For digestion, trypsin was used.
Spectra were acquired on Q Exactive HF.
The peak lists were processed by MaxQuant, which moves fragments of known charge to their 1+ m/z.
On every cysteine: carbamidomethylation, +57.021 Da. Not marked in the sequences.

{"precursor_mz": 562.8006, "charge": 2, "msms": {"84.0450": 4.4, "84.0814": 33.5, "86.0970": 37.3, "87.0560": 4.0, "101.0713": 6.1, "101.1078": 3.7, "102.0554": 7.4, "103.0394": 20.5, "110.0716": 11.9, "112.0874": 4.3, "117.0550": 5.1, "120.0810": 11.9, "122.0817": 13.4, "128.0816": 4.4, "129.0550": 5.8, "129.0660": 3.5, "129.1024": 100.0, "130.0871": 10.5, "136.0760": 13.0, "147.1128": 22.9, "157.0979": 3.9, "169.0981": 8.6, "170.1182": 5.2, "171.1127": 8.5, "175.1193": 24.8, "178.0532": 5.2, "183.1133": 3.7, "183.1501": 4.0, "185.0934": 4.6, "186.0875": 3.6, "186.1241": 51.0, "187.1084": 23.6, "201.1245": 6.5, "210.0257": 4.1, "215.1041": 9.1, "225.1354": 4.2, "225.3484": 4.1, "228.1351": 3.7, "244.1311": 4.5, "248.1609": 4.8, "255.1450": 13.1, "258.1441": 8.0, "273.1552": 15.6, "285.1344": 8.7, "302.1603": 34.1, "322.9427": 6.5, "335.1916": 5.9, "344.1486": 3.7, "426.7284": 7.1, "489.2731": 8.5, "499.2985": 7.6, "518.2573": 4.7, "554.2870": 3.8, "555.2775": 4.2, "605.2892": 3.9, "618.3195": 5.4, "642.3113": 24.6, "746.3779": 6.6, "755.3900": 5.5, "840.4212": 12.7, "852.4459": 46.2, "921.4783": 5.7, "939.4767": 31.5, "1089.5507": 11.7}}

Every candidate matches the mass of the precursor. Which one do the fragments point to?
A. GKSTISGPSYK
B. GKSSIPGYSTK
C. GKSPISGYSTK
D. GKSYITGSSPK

The peptide is GKSPISGYSTK (C).

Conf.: high, 99%
Fragment annotation: imm(K-17) 84.0814 | imm(L/I) 86.0970 | imm(K) 101.1078 | y1-18 129.1024 | y1-17 130.0871 | imm(Y) 136.0760 | y1 147.1128 | b2-17 169.0981 | b2 186.1241 | y2 248.1609 | b3-18 255.1450 | int ISG 258.1441 | b3 273.1552 | y3 335.1916 | y8^2 426.7284 | int PISGY 518.2573 | precursor-17^2 554.2870 | y5 555.2775 | int PISGYS 605.2892 | y6 642.3113 | y7 755.3900 | y8 852.4459 | y9-18 921.4783 | y9 939.4767